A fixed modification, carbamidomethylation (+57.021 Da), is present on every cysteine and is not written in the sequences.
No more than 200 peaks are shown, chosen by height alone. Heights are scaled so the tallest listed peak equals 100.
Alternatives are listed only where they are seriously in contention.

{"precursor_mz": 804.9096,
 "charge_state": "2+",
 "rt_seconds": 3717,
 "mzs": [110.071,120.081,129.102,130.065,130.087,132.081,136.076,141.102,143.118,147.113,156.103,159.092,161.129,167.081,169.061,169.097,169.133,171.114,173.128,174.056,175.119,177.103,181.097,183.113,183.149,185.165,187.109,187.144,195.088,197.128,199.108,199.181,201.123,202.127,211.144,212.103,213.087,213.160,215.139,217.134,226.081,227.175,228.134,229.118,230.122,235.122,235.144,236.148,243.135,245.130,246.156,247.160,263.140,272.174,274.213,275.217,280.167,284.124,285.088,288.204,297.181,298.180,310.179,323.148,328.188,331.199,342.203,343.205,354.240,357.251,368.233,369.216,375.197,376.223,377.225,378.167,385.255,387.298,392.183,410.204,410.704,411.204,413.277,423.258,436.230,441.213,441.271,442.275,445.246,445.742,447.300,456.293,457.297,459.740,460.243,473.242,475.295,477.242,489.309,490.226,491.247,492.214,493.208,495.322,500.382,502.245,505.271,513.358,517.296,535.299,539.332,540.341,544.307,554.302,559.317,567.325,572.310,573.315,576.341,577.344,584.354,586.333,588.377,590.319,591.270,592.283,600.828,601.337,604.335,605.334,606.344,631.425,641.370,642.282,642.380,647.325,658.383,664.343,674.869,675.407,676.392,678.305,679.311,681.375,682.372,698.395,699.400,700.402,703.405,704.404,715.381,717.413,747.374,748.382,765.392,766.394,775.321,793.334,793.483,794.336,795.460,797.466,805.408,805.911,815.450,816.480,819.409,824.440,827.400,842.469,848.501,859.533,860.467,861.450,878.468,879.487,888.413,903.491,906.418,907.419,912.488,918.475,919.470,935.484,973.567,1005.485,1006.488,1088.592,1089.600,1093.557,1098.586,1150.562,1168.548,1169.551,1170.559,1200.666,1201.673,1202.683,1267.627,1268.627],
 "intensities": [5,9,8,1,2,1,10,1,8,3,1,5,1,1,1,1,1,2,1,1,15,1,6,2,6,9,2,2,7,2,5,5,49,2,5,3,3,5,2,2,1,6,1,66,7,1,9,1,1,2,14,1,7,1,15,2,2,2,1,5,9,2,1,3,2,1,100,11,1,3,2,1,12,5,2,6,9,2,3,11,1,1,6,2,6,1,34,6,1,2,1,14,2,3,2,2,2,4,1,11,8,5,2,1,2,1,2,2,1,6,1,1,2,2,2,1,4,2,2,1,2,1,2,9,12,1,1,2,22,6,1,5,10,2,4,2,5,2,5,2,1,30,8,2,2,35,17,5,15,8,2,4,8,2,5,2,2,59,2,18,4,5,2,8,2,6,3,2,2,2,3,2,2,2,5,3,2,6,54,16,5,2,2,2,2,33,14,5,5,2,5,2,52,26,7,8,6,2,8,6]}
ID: DILVYVLDSTDEAR (confidence 99%)
Modifications: none
Mass error: +0.2 ppm
Share of listed intensity explained: 62%
Protein match: ADP-ribosylation factor-like protein 11 (ARL11, Q969Q4)
Taxon: Homo sapiens
Neutral mass: 1607.805 Da
Residues the ladder does not order: D1-I2
Interpreted peaks: 136.076 -> immonium Y; 175.119 -> y1; 185.165 -> internal LV-CO; 199.181 -> internal IL-CO; 201.123 -> a2; 202.127 -> a2 13C; 213.160 -> internal LV; 227.175 -> internal IL; 229.118 -> b2; 230.122 -> b2 13C; 235.144 -> internal VY-CO; 236.148 -> internal VY-CO 13C; 246.156 -> y2; 247.160 -> y2 13C; 263.140 -> internal VY; 328.188 -> internal VLD; 342.203 -> b3; 343.205 -> b3 13C; 375.197 -> y3; 376.223 -> internal LVY; 377.225 -> internal LVY 13C; 413.277 -> a4; 423.258 -> b4-H2O; 441.271 -> b4; 442.275 -> b4 13C; 475.295 -> internal LVYV; 489.309 -> internal ILVY; 490.226 -> y4; 491.247 -> internal YVLD; 576.341 -> a5; 577.344 -> a5 13C; 591.270 -> y5; 604.335 -> b5; 605.334 -> b5 13C; 675.407 -> a6; 678.305 -> y6; 679.311 -> y6 13C; 703.405 -> b6; 704.404 -> b6 13C; 775.321 -> y7-H2O; 793.334 -> y7; 794.336 -> y7 13C; 816.480 -> b7; 888.413 -> y8-H2O; 906.418 -> y8; 907.419 -> y8 13C; 1005.485 -> y9; 1006.488 -> y9 13C; 1168.548 -> y10; 1169.551 -> y10 13C; 1170.559 -> y10 13C2; 1267.627 -> y11; 1268.627 -> y11 13C

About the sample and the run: The sample comes from Homo sapiens. Spectra were acquired by HCD fragmentation.